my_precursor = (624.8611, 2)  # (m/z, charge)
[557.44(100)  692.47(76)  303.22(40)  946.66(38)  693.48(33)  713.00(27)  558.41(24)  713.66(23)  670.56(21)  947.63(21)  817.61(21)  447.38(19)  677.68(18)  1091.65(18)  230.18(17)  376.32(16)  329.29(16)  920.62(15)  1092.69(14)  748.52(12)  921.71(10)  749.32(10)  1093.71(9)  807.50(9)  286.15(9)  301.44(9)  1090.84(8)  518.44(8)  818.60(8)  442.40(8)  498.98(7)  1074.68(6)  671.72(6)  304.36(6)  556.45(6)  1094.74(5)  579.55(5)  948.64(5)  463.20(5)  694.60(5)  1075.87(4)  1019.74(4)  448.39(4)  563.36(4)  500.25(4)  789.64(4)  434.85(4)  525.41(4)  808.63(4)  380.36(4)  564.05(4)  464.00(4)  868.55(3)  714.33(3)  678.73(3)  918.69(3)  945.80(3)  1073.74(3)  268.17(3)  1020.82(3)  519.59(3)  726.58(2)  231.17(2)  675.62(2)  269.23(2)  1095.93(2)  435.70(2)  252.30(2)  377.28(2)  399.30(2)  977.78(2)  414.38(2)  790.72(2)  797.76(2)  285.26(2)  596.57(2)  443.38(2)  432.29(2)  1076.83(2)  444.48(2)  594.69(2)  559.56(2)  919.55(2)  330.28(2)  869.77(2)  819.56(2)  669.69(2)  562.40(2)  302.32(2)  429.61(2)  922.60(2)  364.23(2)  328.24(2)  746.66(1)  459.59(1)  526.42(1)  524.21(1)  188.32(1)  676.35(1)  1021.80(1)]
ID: [TMT6plex]-VLDLFEQR (very strong, 99%)
Modified residues: a TMT 6/10/11-plex tag on the N-terminus
Calculated mass: 1247.7077 Da
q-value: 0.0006
Measured neutral mass: 1247.708 Da
Marked peaks:
303.22  y2 +QR
432.29  y3 +E
692.47  y5 +LF
807.50  y6 +D
920.62  y7 +L
329.29  b1 +[TMT6plex]-V
442.40  b2 +L
557.44  b3 +D
670.56  b4 +L
817.61  b5 +F
946.66  b6 +E
1074.68  b7 +Q
285.26  y2-H2O
286.15  y2-NH3
301.44  a1
918.69  a6
443.38  b2 isotope
558.41  b3 isotope
671.72  b4 isotope
693.48  y5 isotope
808.63  y6 isotope
818.60  b5 isotope
921.71  y7 isotope
947.63  b6 isotope
1075.87  b7 isotope

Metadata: Sampled organism(s): Pelagomonas calceolata. Recorded for this sample: strain: CCMP1756; material: cells; medium: Aquil synthetic seawater; mixed conditions: iron replete, deplete and resupply at high and low light, day and night, plus pooled reference; fraction: 4. Proteins were digested with trypsin. Precursors were fragmented using CID; instrument: LTQ Orbitrap Velos. The fragment scans are low resolution (about ±0.5 m/z).